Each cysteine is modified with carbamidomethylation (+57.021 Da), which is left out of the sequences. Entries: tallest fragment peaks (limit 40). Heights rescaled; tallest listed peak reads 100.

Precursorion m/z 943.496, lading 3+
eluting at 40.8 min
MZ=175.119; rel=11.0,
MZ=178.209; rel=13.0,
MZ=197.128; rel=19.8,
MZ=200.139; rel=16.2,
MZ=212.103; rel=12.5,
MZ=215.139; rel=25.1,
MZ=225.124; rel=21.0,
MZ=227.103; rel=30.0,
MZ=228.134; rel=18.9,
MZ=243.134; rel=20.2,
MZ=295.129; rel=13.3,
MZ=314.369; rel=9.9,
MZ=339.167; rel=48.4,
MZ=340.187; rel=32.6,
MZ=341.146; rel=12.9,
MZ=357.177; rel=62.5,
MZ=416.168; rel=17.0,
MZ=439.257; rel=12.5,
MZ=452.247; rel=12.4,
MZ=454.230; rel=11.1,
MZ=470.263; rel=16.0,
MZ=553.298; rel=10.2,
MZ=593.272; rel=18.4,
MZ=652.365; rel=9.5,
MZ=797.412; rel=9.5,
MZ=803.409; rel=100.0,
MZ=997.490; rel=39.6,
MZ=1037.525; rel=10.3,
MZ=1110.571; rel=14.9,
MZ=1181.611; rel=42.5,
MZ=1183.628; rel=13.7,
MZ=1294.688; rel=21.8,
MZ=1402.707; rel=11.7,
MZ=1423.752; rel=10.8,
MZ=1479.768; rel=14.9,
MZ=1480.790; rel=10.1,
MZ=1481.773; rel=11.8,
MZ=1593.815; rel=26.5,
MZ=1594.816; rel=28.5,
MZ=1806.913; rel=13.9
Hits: {"ELNINPEIVNVNGGAIALGHPLGCTGAK": "90%"}
PTMs: only the fixed ones; Formula: C122H202N36O39S; Theoretical neutral mass: 2827.4651 Da; Taxon: Flavobacterium johnsoniae; Residues the ladder does not order: E1-L2, N5-V11, G13-A15, G19-H20, P21-L22, G23-K28
What each peak is:
593.27 → y6
803.41 → y8 +PL
997.49 → y10 +GH
1110.57 → y11 +L
1181.61 → y12 +A
1294.69 → y13 +I
1479.77 → y16 +GGA
1593.82 → y17 +N
797.41 → y17++
243.13 → b2 +EL
357.18 → b3 +N
470.26 → b4 +I
200.14 → y2-H2O
225.12 → b2-H2O
339.17 → b3-H2O
452.25 → b4-H2O
215.14 → a2
212.10 → int. NP
227.10 → int. PE
228.13 → int. LN
340.19 → int. PEI
341.15 → int. NPE
439.26 → int. PEIV
454.23 → int. INPE
553.30 → int. PEIVN
652.37 → int. PEIVNV
1594.82 → y17 iso1

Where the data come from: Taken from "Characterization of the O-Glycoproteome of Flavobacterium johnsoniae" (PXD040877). The origin of the sample is Flavobacterium johnsoniae UW101. Sample conditions: strain: UW101; extract: SDS-PAGE gel bands, trypsin digest. The proteins had been digested by trypsin. MS used: Orbitrap Fusion Lumos.